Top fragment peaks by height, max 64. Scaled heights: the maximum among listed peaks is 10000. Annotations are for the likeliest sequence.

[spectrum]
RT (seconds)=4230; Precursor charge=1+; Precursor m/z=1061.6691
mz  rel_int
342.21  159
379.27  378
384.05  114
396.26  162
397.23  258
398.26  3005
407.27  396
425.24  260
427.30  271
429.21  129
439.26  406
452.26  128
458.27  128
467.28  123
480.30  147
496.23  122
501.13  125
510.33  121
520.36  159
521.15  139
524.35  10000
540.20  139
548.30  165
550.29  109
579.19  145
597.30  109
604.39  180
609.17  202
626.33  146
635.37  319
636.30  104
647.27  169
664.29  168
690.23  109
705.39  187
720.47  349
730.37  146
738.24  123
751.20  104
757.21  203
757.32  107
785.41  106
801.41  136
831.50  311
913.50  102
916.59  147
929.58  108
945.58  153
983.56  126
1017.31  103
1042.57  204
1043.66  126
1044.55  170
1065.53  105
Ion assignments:
y4 427.30
y5 524.35
y7 720.47
b3 342.21
b4 439.26
b6 635.37
b8 831.50
precursor-H2O 1043.66
int(PPVL) 407.27
int(LDPV) 425.24
Proposed peptide: LLDPVPPVLV (almost certain)
Calculated monoisotopic mass: 1060.6532 Da; Precursor error: +8.1 ppm; Cleavages seen: 5 of 9; Source protein: Serine/threonine-protein kinase SIK2 (SIK2, Q9H0K1); Position in protein: 427-436; Taxon: Homo sapiens; Measured neutral mass: 1060.662 Da; Stretches of unproven order: L1-D3, P7-V8, L9-V10

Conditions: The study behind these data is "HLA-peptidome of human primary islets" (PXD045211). Sample species: Homo sapiens. Sample conditions: material: pancreatic islets; clinical group: non-diabetic donor; treatment: none (untreated); extract: HLA class I-bound peptides (W6/32 immunoprecipitation). Digestion enzyme: none used. Mass spectrometer: timsTOF SCP.